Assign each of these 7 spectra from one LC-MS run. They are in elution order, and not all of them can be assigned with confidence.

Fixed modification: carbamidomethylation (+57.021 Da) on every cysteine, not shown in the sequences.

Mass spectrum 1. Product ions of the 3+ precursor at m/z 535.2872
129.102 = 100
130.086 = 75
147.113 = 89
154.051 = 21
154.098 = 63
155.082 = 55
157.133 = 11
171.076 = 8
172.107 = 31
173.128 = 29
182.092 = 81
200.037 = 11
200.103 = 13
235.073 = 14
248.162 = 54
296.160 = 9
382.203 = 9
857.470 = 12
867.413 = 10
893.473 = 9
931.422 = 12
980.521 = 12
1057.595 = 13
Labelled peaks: 147.113 -> y_1; 248.162 -> y_2; 857.470 -> y_7; 1057.595 -> y_9; 200.103 -> b_2; 129.102 -> y_1-H2O; 130.086 -> y_1-NH3; 182.092 -> b_2-H2O; 296.160 -> b_3-NH3; 382.203 -> b_4-H2O; 172.107 -> a_2; 235.073 -> int. SM(+15.99)
Top candidate: QAISM(+15.99)SINRPEITK
Chance of being right: 90%
Share of listed intensity explained: 67% | Neutral mass: 1602.840 Da

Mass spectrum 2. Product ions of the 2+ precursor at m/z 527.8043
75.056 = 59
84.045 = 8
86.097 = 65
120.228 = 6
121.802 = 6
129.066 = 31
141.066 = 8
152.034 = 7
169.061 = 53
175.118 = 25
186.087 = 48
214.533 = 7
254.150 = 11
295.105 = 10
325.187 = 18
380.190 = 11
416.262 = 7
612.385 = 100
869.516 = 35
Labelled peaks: 175.118 -> y_1; 416.262 -> y_3; 612.385 -> y_5; 869.516 -> y_8; 186.087 -> b_2; 169.061 -> b_2-NH3; 325.187 -> int. PVQ; 84.045 -> Imm-Q-NH3; 86.097 -> Imm-L/I
Top candidate: GQSGLPVQLR
Chance of being right: 90%
Share of listed intensity explained: 70% | Neutral mass: 1053.594 Da

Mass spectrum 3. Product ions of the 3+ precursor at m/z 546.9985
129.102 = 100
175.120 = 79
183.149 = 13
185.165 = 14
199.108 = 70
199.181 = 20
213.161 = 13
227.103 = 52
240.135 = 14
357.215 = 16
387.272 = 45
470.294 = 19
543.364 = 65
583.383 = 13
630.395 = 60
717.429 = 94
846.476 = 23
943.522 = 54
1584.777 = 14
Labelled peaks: 175.120 -> y_1; 387.272 -> y_3; 543.364 -> y_5; 630.395 -> y_6; 717.429 -> y_7; 846.476 -> y_8; 943.522 -> y_9; 583.383 -> b_5; 199.181 -> a_2; 185.165 -> int. VL-CO; 199.108 -> int. PE-CO; 213.161 -> int. VL; 227.103 -> int. PE; 357.215 -> int. KEV
Top candidate: ILKEVLPESSGVIVR
Chance of being right: 99%
Share of listed intensity explained: 79% | Neutral mass: 1637.974 Da

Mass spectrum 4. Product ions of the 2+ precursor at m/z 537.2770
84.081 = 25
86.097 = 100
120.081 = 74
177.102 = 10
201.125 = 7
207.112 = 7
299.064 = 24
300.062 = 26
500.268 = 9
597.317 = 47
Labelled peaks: 500.268 -> y_4; 597.317 -> y_5; 201.125 -> b_2; 86.097 -> Imm-L/I; 120.081 -> Imm-F
Top candidate: ISFEPPMPR
Chance of being right: 90%
Share of listed intensity explained: 72% | Neutral mass: 1072.539 Da

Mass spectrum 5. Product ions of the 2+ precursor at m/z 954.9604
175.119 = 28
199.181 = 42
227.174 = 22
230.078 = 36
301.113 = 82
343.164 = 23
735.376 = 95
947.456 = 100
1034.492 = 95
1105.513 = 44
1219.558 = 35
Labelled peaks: 175.119 -> y_1; 735.376 -> y_7; 947.456 -> y_9; 1034.492 -> y_10; 1105.513 -> y_11; 1219.558 -> y_12; 227.174 -> b_2; 199.181 -> a_2; 230.078 -> int. ND; 301.113 -> int. NDA
Top candidate: IINDAYNASPDSMSAALR
Chance of being right: 85%
Share of listed intensity explained: 96% | Neutral mass: 1907.906 Da

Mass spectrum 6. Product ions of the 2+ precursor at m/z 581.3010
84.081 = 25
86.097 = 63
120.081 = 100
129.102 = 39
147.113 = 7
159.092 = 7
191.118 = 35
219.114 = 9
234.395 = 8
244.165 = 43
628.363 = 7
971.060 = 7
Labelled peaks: 147.113 -> y_1; 244.165 -> y_2; 628.363 -> y_6; 219.114 -> b_2; 129.102 -> y_1-H2O; 191.118 -> a_2; 84.081 -> Imm-K-NH3; 120.081 -> Imm-F; 159.092 -> Imm-W
Top candidate: FAEWGVEVPK
Chance of being right: 90%
Share of listed intensity explained: 78% | Protein match: Sugar ABC transporter substrate-binding protein (MLI01_04550, A0A4Y4B514) | Neutral mass: 1160.587 Da

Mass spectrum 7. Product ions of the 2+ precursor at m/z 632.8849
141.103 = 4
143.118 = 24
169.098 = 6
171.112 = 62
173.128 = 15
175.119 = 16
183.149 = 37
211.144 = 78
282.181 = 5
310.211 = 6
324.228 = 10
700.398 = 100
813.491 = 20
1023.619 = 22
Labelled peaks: 175.119 -> y_1; 700.398 -> y_6; 1023.619 -> y_9; 171.112 -> b_2; 143.118 -> a_2; 141.103 -> int. AP-CO; 169.098 -> int. AP; 183.149 -> int. PL-CO; 211.144 -> int. PL; 282.181 -> int. APL; 310.211 -> int. PLV; 324.228 -> int. PLL
Top candidate: VAAPLLPLVSER
Chance of being right: 80%
Also possible: VAAPLIPLVSER, probability 10%
Neutral mass: 1263.755 Da

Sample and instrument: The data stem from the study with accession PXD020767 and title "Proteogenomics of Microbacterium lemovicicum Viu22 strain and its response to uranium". Sample species: Microbacterium sp. LEw-1055. Experimental condition: strain: Viu22. Digestion of the proteins employed trypsin. MS/MS acquired on Q Exactive HF.